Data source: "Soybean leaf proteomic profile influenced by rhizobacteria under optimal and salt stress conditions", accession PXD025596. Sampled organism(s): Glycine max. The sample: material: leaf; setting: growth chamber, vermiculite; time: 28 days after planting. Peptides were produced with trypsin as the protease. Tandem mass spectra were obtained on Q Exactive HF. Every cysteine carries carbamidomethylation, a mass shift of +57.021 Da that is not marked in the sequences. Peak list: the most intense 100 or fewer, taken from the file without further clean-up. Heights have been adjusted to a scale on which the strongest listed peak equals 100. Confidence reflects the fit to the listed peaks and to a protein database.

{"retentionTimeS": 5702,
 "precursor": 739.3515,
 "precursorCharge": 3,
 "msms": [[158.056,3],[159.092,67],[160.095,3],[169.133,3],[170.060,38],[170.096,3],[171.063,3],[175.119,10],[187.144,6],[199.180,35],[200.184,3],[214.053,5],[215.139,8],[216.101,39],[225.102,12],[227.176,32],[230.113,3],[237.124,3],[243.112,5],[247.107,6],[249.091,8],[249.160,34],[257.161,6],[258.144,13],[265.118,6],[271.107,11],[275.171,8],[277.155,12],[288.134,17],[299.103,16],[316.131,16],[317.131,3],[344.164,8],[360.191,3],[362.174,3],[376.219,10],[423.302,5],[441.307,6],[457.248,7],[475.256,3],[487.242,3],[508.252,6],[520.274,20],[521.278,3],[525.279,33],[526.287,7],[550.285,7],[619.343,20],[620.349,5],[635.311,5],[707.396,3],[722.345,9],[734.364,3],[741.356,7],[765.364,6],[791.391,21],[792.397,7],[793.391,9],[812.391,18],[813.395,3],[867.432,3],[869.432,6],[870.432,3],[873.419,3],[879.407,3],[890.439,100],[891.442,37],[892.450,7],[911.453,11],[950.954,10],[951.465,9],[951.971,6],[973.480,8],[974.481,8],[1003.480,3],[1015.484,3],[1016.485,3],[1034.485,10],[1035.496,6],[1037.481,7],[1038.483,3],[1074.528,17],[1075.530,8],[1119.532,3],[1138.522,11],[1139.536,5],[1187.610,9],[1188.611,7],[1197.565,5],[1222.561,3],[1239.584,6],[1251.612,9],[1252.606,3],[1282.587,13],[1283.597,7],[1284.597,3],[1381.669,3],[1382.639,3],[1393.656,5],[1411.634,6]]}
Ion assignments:
275.171,y2+ +QK
376.219,y3+ +T
520.274,y5+ +GS
619.343,y6+ +V
734.364,y7+ +D
791.391,y8+ +G
1034.485,y10+ +GW
1197.565,y11+ +Y
1393.656,y13+ +PV
869.432,y16++ +STR
950.954,y17++ +Y
1015.484,y18++ +E
316.131,b2+ +WE
1239.584,b10+
257.161,y2-H2O+
258.144,y2-NH3+
1016.485,y10-H2O+
1222.561,b10-NH3+
288.134,a2+
360.191,internal PVY
508.252,internal YSTR
159.092,imm. W
160.095,imm. W iso1
317.131,b2+ iso1
521.278,y5+ iso1
620.349,y6+ iso1
792.397,y8+ iso1
1035.496,y10+ iso1
Sequence: WEYSTRPVYGWGDVGSTQK
Reliability: very high
Lower-ranked matches: -
Precursor mass error: -0.3 ppm
Matched intensity: 27%
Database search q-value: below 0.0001
Precursor neutral mass: 2215.033 Da
Order not shown by the fragments: S4-R6, P7-V8, G15-S16, Q18-K19
Apparently also in the isolation window: YIYTIDDDCFVATDPSGHK (3+), giving b2+ 277.155, y5+ 525.279, y7+ 741.356, y8+ 812.391, y9+ 911.453